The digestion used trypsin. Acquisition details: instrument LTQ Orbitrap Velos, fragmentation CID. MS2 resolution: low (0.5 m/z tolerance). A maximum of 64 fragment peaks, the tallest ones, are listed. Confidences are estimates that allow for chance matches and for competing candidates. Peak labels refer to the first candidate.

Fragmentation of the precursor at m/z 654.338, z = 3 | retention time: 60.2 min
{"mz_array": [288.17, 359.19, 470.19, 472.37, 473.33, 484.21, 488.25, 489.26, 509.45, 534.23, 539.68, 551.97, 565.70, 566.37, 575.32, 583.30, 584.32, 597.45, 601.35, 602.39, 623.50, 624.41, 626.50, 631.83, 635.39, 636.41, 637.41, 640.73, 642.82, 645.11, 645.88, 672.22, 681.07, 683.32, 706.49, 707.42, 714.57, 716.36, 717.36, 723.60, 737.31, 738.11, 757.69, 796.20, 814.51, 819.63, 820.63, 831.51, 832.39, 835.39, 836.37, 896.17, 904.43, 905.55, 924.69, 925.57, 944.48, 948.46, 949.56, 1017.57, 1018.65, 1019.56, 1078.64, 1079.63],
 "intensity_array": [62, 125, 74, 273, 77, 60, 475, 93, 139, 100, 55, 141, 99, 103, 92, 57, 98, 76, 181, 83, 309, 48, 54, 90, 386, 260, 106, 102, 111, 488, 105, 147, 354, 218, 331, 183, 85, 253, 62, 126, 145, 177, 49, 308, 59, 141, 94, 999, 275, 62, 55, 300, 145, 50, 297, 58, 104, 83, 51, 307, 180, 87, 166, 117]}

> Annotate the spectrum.
488.25 (y4) | 601.35 (y5) | 716.36 (y6) | 944.48 (y8) | 714.57 (y12++) | 796.20 (y13++) | 896.17 (y15++) | 924.69 (y16++) | 534.23 (b5) | 904.43 (b8) | 1017.57 (b9) | 509.45 (b9++) | 565.70 (b10++) | 623.50 (b11++) | 681.07 (b12++) | 737.31 (b13++) | 470.19 (y4-H2O) | 583.30 (y5-H2O) | 584.32 (y5-NH3) | 831.51 (y14++ or y7) | 489.26 (y4 iso1) | 602.39 (y5 iso1) | 717.36 (y6 iso1) | 905.55 (b8 iso1) | 1018.65 (b9 iso1)

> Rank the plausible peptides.
1. LGEAYKLELIDDIPDEK, 0.90

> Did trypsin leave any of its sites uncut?
No cut occurred after K6, so the count is 1.

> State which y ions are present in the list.
y4, y5, y6, y8, y12, y13, y15 and y16.

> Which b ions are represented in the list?
b5, b8, b9, b10, b11, b12 and b13.